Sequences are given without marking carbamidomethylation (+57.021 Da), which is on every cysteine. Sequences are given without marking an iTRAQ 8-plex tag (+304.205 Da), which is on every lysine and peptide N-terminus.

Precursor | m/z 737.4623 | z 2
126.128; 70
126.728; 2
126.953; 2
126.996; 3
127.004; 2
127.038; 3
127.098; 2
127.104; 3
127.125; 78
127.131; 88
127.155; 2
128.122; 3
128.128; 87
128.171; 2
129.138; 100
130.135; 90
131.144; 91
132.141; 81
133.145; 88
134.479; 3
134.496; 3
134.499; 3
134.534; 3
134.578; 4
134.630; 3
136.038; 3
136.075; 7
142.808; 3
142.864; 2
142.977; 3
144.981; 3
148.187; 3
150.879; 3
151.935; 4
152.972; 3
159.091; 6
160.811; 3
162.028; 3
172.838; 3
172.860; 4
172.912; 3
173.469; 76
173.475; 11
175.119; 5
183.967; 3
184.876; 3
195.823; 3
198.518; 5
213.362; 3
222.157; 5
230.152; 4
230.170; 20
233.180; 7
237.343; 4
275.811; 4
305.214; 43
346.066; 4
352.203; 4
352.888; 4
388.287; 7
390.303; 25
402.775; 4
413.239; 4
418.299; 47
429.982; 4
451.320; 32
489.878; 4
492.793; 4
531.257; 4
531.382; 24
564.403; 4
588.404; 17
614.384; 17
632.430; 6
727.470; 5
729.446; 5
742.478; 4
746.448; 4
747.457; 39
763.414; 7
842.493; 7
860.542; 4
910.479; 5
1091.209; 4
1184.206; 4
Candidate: ILTDIYK [99%]
Chemical formula: C55[13C]14H116N14[15N]2O18
Monoisotopic mass: 1472.9064 Da
Share of listed intensity explained: 19%
Bonds covered: 6 of 6
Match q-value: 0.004
Organism: Saccharomyces cerevisiae
Observed mass: 1472.910 Da
Residues whose order the peaks leave open: none
Ions assigned: imm. Y 136.075 | cleaved tag 305.214 | a_1 390.303 | y_4-NH3²⁺ 413.239 | b_1 418.299 | y_1 451.320 | b_2 531.382 | y_2 614.384 | b_3 632.430 | y_3 727.470 | b_4-H2O 729.446 | b_4 747.457 | y_4 842.493 | b_5 860.542

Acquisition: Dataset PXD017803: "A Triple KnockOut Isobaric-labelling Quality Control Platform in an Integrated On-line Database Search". Sample source (organism): Saccharomyces cerevisiae. The digestion used trypsin. MS2 fragmentation method: HCD.